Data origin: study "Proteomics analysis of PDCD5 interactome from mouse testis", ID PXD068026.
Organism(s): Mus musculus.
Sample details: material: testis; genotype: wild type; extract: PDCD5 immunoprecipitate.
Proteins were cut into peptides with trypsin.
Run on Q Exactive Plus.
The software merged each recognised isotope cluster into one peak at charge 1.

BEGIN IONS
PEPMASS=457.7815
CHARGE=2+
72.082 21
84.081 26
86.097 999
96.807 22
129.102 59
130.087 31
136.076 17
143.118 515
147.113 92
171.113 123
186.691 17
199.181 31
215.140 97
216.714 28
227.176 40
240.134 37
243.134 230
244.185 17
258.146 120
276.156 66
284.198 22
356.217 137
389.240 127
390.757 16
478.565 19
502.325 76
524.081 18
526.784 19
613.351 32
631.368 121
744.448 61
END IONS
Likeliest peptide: GLIEILEK
Confidence: confident
Mods: none
Chemical formula: C42H75N9O13
Calculated mass: 913.5484 Da
Precursor error: +0.0 ppm
Intensity explained: 93%
Cleavages seen: 6 of 7
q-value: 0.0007
Stretches of unproven order: G1-L2
Peak assignments: 84.08 [immonium K-NH3] | 86.10 [immonium L/I] | 129.10 [y1-H2O+] | 130.09 [y1-NH3+] | 143.12 [a2+] | 147.11 [y1+] | 171.11 [b2+] | 199.18 [internal LI-CO] | 215.14 [internal IE-CO] | 227.18 [internal LI] | 243.13 [internal IE] | 258.15 [y2-H2O+] | 276.16 [y2+] | 284.20 [b3+] | 356.22 [internal LIE] | 389.24 [y3+] | 502.33 [y4+] | 613.35 [y5-H2O+] | 631.37 [y5+] | 744.45 [y6+]